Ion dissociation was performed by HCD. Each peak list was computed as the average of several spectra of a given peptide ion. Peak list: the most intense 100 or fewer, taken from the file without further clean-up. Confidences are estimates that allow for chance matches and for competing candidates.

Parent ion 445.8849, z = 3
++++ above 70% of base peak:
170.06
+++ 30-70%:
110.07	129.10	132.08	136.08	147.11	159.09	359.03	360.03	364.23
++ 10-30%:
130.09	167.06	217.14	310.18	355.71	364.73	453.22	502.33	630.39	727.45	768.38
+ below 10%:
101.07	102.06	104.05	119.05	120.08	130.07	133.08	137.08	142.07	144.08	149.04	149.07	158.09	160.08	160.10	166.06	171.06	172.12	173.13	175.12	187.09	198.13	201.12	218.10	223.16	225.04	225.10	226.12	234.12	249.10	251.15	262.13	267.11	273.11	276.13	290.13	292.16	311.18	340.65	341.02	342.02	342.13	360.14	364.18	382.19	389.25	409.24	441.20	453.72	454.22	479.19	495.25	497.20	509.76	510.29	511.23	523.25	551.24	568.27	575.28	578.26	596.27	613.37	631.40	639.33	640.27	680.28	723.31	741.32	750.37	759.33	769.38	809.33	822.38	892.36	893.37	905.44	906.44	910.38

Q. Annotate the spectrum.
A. 102.06 imm. E | 104.05 imm. M | 110.07 imm. H | 129.10 y1-H2O | 130.09 y1-NH3 | 136.08 imm. Y | 137.08 imm. Y isotope | 147.11 y1 | 159.09 imm. W | 160.10 imm. W isotope | 290.13 a2 | 292.16 y2-H2O | 310.18 y2 | 311.18 y2 isotope | 342.13 int EET-H2O | 360.14 int EET | 364.18 int TVY | 382.19 int MLH | 409.24 y3 | 453.22 y7^2+ | 453.72 y7^2+ isotope | 454.22 y7^2+ 2nd isotope | 497.20 int HEET | 509.76 y8^2+ | 510.29 y4 | 511.23 int MLHE | 568.27 b4 | 575.28 y9^2+ | 639.33 y5 | 750.37 y6-H2O | 768.38 y6 | 769.38 y6 isotope | 905.44 y7 | 906.44 y7 isotope

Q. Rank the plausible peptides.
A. WMLHEETVYK
Assignment confidence: 0.99

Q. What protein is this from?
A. Acid stress chaperone HdeB (hdeB, P0AET2), residues 56 to 65.

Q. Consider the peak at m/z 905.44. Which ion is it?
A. m/z 905.44, ion y7, the last 7 residues (HEETVYK), charge 1+.

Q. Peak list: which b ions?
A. b4.